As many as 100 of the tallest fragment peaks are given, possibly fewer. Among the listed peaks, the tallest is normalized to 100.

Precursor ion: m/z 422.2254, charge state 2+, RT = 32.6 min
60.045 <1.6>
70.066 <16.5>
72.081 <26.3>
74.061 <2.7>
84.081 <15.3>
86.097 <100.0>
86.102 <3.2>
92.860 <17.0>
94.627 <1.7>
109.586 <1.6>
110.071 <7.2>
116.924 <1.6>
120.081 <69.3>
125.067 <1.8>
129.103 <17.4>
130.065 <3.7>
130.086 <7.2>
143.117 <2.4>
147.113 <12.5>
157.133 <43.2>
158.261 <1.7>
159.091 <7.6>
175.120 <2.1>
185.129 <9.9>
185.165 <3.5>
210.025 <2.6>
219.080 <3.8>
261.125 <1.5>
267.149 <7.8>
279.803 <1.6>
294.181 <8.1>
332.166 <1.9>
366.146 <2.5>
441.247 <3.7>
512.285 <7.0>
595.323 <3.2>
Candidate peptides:
1. AIM(ox)AFFK (confidence 98%)
Modifications: oxidation on M3; Cleavages seen: 5 of 6; Source protein: 3-methylmercaptopropionyl-CoA dehydrogenase (acd_2, A0A9W6LTH2); Observed mass: 842.436 Da; Residues whose order the peaks leave open: A1-I2
Ions assigned: 84.081 [immonium K-NH3], 86.097 [immonium L/I], 120.081 [immonium F], 129.103 [y1-H2O], 130.086 [y1-NH3], 147.113 [y1], 157.133 [a2], 185.129 [b2], 219.080 [int(M(ox)A)], 261.125 [int(IM(ox))], 294.181 [y2], 332.166 [b3], 366.146 [int(M(ox)AF)], 441.247 [y3], 512.285 [y4], 595.323 [y5-CH4SO]

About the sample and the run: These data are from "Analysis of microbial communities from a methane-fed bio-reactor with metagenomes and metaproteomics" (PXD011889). Microbial communities from a methane-fed bioreactor using selenate as the electron acceptor were studied to link community members to methane oxidation and selenate reduction. Metagenomes from biological replicates served as the protein database for metaproteomic detection of expressed proteins. The sample: organism: bioreactor microbial community (Methylocystis, Pseudoxanthomonas, Meiothermus); treatment: methane with selenate as electron acceptor. Proteins were cut into peptides with trypsin. How were the spectra acquired? On Q Exactive Plus, using HCD.